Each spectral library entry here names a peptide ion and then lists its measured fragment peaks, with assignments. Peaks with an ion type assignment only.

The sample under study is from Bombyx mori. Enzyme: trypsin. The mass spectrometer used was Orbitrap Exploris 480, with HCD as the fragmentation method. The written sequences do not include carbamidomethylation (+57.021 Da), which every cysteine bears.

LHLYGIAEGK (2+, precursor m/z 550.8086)
129.102 988 y1-H2O
130.086 427 y1-NH3
136.076 753 imm Y
147.113 680 y1
204.135 306 y2
223.156 396 a2
242.151 175 GIA internal
251.150 999 b2
333.177 121 y3
334.176 144 LYG internal
364.236 229 b3
404.212 211 y4
494.268 221 y9^2
574.321 160 y6
737.383 353 y7
850.467 373 y8
Certainty: firm